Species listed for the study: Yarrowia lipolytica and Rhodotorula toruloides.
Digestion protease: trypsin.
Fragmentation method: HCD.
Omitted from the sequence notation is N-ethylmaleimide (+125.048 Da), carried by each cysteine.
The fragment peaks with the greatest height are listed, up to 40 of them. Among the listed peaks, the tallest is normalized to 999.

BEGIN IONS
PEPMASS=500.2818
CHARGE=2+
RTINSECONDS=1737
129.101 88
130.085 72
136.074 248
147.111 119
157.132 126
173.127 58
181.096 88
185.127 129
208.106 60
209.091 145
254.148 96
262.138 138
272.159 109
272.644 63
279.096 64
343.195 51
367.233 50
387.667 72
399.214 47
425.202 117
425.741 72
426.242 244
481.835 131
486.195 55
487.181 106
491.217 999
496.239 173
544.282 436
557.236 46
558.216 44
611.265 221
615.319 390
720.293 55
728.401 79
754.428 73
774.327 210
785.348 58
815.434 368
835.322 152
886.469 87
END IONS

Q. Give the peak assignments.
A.
y5	544.282
y5(2+)	272.644
y6	615.319
y7	728.401
y8	815.434
y9	886.469
b2	185.127
b3	272.159
y8-H2O(2+)	399.214
b3-H2O	254.148
b4-H2O	367.233
a2	157.132
internal-ASIA	343.195

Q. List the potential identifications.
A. LASIAPQGSR (very strong)

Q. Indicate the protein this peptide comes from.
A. Mediator complex subunit 16 C-terminal domain-containing protein (FGENESH: predicted gene_7.519, A0A0K3CHA9, Rhodotorula toruloides), residues 1146 to 1155.

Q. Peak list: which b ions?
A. b2 and b3.

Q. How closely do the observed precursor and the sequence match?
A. With a calculated m/z of 500.2827, the error comes to -1.8 ppm.